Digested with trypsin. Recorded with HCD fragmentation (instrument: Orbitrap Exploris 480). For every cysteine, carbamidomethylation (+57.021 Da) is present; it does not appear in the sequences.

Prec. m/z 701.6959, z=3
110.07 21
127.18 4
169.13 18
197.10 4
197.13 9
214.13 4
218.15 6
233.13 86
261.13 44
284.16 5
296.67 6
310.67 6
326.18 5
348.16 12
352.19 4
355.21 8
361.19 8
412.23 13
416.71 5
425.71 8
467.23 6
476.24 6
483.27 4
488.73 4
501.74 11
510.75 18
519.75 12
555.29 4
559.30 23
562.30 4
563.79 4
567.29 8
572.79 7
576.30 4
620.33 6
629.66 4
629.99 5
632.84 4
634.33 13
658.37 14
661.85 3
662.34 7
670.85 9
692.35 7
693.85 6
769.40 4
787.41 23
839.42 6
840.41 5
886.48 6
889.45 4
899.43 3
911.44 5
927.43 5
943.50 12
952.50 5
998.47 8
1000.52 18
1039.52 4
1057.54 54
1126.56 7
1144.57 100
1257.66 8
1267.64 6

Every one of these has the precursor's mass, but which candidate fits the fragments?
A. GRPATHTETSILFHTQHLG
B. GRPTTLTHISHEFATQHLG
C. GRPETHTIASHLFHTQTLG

Selected: A, GRPATHTETSILFHTQHLG. Ion matches (b and y): 16 for A, 5 for B and 1 for C.

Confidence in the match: 0.99
Assigned peaks: Imm-H 110.07; b2-NH3 197.10; b2 214.13; b5-H2O++ 233.13; b6++ 310.67; y3 326.18; b7-H2O++ 352.19; b7++ 361.19; b8-H2O++ 416.71; b8++ 425.71; b9-H2O++ 467.23; b9++ 476.24; b5 483.27; b10-H2O++ 510.75; b10++ 519.75; y5 555.29; b11-H2O++ 567.29; b11++ 576.30; b6 620.33; b12++ 632.84; y6 692.35; y7 839.42; b16++ 889.45; y8 952.50